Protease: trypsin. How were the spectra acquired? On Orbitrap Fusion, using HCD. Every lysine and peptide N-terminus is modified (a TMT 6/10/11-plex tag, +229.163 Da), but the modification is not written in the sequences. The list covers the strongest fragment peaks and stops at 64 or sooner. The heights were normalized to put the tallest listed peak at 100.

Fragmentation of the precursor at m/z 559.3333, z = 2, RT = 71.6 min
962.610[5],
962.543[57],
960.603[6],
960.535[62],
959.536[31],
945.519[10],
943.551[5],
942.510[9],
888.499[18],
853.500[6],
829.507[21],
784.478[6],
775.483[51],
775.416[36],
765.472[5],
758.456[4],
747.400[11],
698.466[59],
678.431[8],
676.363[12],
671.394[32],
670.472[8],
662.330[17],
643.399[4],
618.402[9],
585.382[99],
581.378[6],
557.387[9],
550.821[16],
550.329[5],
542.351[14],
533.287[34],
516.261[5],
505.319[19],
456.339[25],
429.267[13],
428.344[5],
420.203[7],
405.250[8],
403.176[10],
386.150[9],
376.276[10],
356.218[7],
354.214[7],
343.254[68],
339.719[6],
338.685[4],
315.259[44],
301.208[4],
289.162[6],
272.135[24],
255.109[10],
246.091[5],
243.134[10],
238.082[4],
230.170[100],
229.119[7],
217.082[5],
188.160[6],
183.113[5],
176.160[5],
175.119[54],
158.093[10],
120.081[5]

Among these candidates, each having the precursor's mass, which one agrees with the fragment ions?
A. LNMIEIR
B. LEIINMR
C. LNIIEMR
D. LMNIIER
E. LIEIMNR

Answer E: LIEIMNR. b and y ions matched to peaks: 4 for A, 8 for B, 4 for C, 4 for D and 12 for E.

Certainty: 99%
Fragment annotation: {"158.093": "y1-17", "175.119": "y1", "230.170": "tag ion", "243.134": "int. IE", "246.091": "int. MN", "272.135": "y2-17", "289.162": "y2", "315.259": "a1", "343.254": "b1", "356.218": "int. IEI", "403.176": "y3-17", "420.203": "y3", "428.344": "a2", "456.339": "b2", "516.261": "y4-17", "533.287": "y4", "550.329": "precursor-18^2", "550.821": "precursor-17^2", "557.387": "a3", "585.382": "b3", "662.330": "y5", "670.472": "a4", "698.466": "b4", "775.416": "y6", "829.507": "b5", "943.551": "b6"}